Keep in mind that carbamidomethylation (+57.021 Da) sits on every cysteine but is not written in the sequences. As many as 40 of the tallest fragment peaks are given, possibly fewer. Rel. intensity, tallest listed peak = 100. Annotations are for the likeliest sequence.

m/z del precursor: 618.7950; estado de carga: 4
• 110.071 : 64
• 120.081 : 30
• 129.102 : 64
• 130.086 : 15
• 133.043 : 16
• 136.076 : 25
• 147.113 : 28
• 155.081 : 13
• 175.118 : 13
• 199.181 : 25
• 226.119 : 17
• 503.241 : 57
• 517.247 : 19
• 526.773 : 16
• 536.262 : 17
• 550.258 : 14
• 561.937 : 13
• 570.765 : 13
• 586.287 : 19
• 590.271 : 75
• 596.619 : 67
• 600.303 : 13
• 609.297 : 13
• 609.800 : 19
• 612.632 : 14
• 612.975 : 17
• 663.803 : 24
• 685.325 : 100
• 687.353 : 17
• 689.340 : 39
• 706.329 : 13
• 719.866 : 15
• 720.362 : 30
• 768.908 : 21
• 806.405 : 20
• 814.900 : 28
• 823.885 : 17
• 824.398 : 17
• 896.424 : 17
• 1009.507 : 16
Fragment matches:
- 175.118: y1
- 503.241: y4
- 590.271: y5
- 689.340: y6
- 570.765: y10²⁺
- 663.803: y11²⁺
- 596.619: y16³⁺
- 685.325: b6
- 896.424: b9
- 517.247: b10²⁺
- 823.885: b15²⁺
- 155.081: PG internal
- 110.071: imm. H
- 133.043: imm. C(cam)
Match: GEQVRDPGGHLWEQGHVSPCAR 0.90
Modifications: only the fixed ones
Mass error: -0.2 ppm
Explained intensity: 50%
Bonds covered: 10 of 21
Precursor neutral mass: 2471.151 Da
Order not fixed by the main ion series: G1-D6, P7-G9, E13-G15, P19-A21

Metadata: Experimental condition: run type: standard. For these spectra the fragmentation method was HCD. Source: synthetic peptides.